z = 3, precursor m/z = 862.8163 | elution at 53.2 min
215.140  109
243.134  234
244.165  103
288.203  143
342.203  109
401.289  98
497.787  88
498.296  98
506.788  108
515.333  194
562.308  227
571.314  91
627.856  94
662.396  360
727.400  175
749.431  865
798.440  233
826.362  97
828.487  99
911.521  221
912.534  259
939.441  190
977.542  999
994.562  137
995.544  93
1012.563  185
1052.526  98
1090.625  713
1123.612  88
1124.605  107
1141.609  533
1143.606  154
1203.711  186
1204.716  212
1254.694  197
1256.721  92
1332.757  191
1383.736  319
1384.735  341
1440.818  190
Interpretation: KIENLEALTELEILDISFNLLR
Confidence in the match: almost certain
Modifications: none
Mass error: -1.8 ppm
Bond coverage: 14 of 21
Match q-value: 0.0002
Observed mass: 2585.427 Da
Fragment matches: 977.542 y8, 749.431 y6, 1090.625 y9, 1141.609 b10, 662.396 y5, 1384.735 b12 isotope, 1383.736 b12, 243.134 IE internal, 798.440 b7, 562.308 b10-H2O 2+, 911.521 b8, 1204.716 y10 isotope, 1254.694 b11, 515.333 y4, 1332.757 y11, 1203.711 y10, 1012.563 b9, 727.400 b6, 288.203 y2, 994.562 b9-H2O, 342.203 ILD internal, 215.140 LT internal, 506.788 b9 2+, 1124.605 b10-H2O isotope, 401.289 y3, 627.856 b11 2+, 995.544 b9-NH3, 571.314 b10 2+, 497.787 b9-H2O 2+, 1123.612 b10-H2O

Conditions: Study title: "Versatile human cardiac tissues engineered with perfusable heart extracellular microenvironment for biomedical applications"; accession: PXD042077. In terms of species, the sample is from Sus scrofa domesticus. The sample: material: decellularized heart extracellular matrix hydrogel. Protease used: trypsin. Mass spectrometer Q Exactive HF, fragmentation HCD.